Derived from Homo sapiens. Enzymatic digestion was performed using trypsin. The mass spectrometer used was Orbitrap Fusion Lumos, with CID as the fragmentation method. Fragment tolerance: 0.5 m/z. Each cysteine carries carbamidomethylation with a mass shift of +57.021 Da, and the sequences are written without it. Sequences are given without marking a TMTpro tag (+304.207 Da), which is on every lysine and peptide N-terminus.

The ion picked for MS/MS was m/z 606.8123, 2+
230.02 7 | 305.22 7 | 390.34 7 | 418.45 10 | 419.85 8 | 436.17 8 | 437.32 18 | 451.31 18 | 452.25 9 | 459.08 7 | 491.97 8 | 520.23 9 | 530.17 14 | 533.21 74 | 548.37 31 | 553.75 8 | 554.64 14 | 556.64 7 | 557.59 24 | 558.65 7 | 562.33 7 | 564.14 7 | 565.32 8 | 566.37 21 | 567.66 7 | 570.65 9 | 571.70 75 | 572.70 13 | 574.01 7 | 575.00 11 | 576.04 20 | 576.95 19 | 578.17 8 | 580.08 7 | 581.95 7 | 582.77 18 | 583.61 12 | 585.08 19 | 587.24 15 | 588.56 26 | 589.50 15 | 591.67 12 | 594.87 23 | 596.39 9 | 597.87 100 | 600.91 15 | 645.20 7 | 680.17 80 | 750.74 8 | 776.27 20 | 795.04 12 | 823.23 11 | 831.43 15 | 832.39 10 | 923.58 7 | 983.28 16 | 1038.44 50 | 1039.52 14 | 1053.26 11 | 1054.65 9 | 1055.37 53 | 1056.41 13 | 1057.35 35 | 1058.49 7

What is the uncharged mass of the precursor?
Using (m/z − 1.00728) × 2, the mass is 1211.610 Da.

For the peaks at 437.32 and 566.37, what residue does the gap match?
It works out to 129.05, which fits glutamate (E) (residue mass 129.04).

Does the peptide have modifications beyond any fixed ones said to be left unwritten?
No.

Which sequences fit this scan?
LDNEFDR
Confidence in the match: 98%

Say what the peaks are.
390.34	a1
418.45	b1
437.32	y3
533.21	b2
566.37	y4
597.87	prec-H2O²⁺
680.17	y5
776.27	b4
795.04	y6
923.58	b5
1038.44	b6
1039.52	b6+i

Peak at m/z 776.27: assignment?
m/z 776.27 is identified as b4, representing the first 4 residues (LDNE), charge 1+.

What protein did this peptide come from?
EMILIN-2 (EMILIN2, Q9BXX0), residues 430 to 436.

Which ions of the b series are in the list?
b1, b2, b4, b5 and b6.